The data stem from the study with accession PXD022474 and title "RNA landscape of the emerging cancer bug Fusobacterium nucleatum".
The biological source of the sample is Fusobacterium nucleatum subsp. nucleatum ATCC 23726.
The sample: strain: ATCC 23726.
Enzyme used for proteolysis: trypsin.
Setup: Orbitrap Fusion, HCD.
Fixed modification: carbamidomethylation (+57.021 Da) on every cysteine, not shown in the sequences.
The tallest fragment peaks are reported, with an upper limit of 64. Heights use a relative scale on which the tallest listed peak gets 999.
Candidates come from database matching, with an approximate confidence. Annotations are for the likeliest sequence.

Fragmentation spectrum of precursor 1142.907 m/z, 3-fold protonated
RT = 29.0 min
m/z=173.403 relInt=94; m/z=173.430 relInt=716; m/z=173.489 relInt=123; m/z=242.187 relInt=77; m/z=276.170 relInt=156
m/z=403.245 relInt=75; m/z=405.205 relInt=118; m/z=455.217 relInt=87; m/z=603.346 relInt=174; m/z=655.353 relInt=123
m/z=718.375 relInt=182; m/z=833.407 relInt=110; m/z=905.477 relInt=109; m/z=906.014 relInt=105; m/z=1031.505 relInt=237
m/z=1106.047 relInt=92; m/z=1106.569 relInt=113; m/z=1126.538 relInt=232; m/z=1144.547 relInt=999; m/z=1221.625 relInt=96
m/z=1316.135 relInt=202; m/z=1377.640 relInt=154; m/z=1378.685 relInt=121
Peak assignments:
y9 1031.505
y6 718.375
y5 603.346
y2 276.170
y13 1377.640
y3 405.205
y7 833.407
int(PLED) 455.217
First choice: AALKDANIPLEDVTYINAHGTSTPTN[Deamidated]DVVETR
Match probability: 60%
Not ruled out: nothing close
Observed mass: 3425.699 Da